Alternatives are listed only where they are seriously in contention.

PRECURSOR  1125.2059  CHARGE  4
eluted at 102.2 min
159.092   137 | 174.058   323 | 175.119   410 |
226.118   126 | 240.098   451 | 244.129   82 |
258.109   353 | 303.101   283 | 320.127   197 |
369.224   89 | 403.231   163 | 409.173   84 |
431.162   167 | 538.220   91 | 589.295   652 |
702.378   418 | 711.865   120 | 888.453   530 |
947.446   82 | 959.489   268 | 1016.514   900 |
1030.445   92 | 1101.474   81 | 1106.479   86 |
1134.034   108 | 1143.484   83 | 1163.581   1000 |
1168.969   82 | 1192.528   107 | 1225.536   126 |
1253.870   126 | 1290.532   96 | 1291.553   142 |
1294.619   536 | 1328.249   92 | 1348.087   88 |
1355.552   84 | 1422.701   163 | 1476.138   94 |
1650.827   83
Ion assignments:
175.119	y1+ +R
403.231	y3+ +LD
589.295	y5+ +GE
702.378	y6+ +L
888.453	y7+ +W
959.489	y8+ +A
1016.514	y9+ +G
1163.581	y10+ +F
1294.619	y11+ +M
1422.701	y12+ +K
711.865	y12++
1650.827	y14+ +LD
947.446	y16++ +QD
174.058	b1+ +(ac)-M
303.101	b2+ +E
431.162	b3+ +Q
1476.138	y26-H3PO4++
240.098	internal-EQ-H2O
244.129	internal-DK
258.109	internal-EQ
159.092	immonium W
Best candidate: (ac)-MEQLS(ph)DEEIDHGAEEDS(ph)DKEDQDLDKMFGAWLGELDR [90%]
Modified residues: acetylation on the N-terminus, phosphorylation on S5 and phosphorylation on S17; Calculated monoisotopic mass: 4496.7863 Da; Error: +1.8 ppm

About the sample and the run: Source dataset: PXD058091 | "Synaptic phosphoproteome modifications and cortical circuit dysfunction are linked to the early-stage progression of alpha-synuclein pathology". Species sampled: Mus musculus. The sample: strain: C57; material: sensorimotor cortex homogenate; treatment: alpha-synuclein preformed fibrils; time: 3 months post-injection; extract: phosphopeptide enrichment (PolyMAC). Proteins were subjected to digestion with trypsin. These are HCD spectra acquired on Orbitrap Fusion Lumos.